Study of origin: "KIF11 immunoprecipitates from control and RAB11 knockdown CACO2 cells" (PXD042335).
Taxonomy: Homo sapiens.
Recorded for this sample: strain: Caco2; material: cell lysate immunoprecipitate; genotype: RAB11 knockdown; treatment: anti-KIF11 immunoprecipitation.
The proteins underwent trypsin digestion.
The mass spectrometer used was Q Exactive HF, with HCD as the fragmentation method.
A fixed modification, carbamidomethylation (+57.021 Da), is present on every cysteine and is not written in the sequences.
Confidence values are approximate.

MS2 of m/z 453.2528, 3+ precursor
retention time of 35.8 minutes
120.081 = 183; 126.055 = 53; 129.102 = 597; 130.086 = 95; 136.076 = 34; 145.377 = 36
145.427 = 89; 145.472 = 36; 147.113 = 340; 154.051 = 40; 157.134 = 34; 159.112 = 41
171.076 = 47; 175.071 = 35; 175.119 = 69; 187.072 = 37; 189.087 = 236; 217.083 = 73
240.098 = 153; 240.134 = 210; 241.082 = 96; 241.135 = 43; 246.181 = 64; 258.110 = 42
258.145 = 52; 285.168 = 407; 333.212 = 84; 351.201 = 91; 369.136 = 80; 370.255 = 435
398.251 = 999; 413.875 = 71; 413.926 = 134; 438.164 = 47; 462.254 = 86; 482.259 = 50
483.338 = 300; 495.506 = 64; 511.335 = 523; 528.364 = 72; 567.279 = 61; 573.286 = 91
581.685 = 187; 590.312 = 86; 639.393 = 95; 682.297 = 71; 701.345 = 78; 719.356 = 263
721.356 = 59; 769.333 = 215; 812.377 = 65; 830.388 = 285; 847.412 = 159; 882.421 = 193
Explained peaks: y1-H2O 129.102, y1-NH3 130.086, y1 147.113, int ES-CO 189.087, int ES 217.083, int QE-H2O 240.098, y2 246.181, int QE 258.110, b2 285.168, y3 333.212, a3 370.255, b3 398.251, y4 462.254, a4 483.338, b4 511.335, y5-NH3 573.286, y5 590.312, b5 639.393, y6-H2O 701.345, y6 719.356, y7-NH3 830.388, y7 847.412
Best candidate: RQLLQEQESVK
Confidence in the match: near certain
Mods: none
Formula: C57H100N18O20
Theoretical neutral mass: 1356.7361 Da
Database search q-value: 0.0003
Source protein: Desmoplakin (DSP, P15924)
Position in protein: 1666-1676
Protein's organism: Homo sapiens
Residues the ladder does not order: R1-Q2